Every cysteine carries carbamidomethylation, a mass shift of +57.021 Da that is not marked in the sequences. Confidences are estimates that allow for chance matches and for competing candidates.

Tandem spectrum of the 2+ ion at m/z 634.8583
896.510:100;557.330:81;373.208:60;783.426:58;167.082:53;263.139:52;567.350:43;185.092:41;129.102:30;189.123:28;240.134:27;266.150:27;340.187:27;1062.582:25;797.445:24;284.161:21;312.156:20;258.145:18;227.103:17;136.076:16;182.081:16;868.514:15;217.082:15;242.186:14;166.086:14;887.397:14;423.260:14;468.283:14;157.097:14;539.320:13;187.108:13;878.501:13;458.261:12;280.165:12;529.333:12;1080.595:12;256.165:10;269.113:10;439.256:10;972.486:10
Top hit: DTIKVPELPSVA
Match confidence: firm
Could also be: none
Modified residues: none
Calculated monoisotopic mass: 1267.7024 Da
Mass error: -0.3 ppm
Bond coverage: 6 of 11
Protein: Delta(12) fatty acid desaturase fat-2 (fat-2, G5EGA5)
Location: 15-26
Residues whose order the peaks leave open: D1-T2, I3-K4, P6-E7, P9-S10, V11-A12
Fragment annotation:
* 157.097 = int PS-CO
* 167.082 = int PS-H2O
* 185.092 = int PS
* 187.108 = int SV
* 189.123 = y(2)+
* 217.082 = b(2)+
* 227.103 = int PE
* 242.186 = int IK
* 258.145 = y(3)-H2O+
* 266.150 = int PSV-H2O
* 284.161 = int PSV
* 312.156 = b(3)-H2O+
* 340.187 = int PEL
* 373.208 = y(4)+
* 439.256 = int VPEL
* 458.261 = b(4)+
* 468.283 = y(5)-H2O+
* 529.333 = a(5)+
* 539.320 = b(5)-H2O+
* 557.330 = b(5)+
* 783.426 = b(7)+
* 868.514 = a(8)+
* 878.501 = b(8)-H2O+
* 896.510 = b(8)+
* 1062.582 = b(10)-H2O+
* 1080.595 = b(10)+

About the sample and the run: Material from Caenorhabditis elegans was analysed. The study asks whether the disordered C-terminal domain of the synaptonemal complex protein SYP-4 carries phosphorylation sites that regulate meiotic crossovers in C. elegans. HA-tagged SYP-4 was immunoprecipitated from meiotic nuclei of synchronised young adults (three biological replicates; two trypsin-digested, one chymotrypsin-digested) and analysed for phosphosites. There are no treatment or genotype comparisons. The sample: strain: syp-4::ha(ie29); gfp::cosa-1(meIs8); genotype: HA-tagged SYP-4, GFP-tagged COSA-1; material: meiotic nuclei from germline; time: young adult (48 hours after L1); medium: peptone-enriched nematode growth medium with E. coli OP50; treatment: bait: anti-HA antibody (SYP-4::HA); extract: anti-HA immunoprecipitation, in-gel digestion. Peptides were generated by digestion with chymotrypsin.